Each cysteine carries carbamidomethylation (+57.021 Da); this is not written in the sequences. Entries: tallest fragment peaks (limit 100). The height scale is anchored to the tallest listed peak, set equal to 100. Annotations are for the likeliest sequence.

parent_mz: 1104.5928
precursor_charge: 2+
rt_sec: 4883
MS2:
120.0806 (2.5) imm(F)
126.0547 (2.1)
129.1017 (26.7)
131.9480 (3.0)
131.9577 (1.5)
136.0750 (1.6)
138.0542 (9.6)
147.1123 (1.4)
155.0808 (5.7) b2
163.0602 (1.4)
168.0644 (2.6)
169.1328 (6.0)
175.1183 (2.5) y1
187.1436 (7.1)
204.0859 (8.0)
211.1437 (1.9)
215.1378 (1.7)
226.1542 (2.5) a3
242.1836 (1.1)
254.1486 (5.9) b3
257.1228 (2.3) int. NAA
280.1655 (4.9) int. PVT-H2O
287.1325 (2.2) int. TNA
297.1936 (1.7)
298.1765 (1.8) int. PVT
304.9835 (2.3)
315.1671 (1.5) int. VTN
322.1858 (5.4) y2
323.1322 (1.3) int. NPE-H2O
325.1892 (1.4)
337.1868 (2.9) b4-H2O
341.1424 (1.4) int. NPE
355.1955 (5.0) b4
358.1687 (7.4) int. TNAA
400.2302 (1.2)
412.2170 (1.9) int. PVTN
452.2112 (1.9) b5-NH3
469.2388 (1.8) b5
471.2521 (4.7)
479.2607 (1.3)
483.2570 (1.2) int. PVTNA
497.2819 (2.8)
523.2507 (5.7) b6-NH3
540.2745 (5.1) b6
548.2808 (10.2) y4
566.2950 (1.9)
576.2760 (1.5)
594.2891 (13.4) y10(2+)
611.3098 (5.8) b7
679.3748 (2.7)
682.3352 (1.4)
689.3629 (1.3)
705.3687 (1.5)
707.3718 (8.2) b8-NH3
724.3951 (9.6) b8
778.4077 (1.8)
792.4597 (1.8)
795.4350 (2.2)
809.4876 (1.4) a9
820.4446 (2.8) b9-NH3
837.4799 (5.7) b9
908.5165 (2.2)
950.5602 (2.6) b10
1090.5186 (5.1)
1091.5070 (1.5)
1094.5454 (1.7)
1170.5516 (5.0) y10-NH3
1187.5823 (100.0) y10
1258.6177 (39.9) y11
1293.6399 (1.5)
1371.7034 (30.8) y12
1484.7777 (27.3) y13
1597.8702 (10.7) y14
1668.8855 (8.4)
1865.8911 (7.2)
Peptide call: GPVTNAAIILAPPSMLNPEFR
Probability: 99%
Alternatives: none close
PTMs: none
Precursor mass error: -2.8 ppm
Intensity explained: 72%
Cleavages seen: 13 of 20
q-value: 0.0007
Observed mass: 2207.171 Da

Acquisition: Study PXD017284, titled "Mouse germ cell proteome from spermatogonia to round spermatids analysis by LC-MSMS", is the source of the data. Material from Mus musculus was analysed. Cleavage enzyme: trypsin. The instrument in this experiment was Q Exactive HF; ions were fragmented by HCD.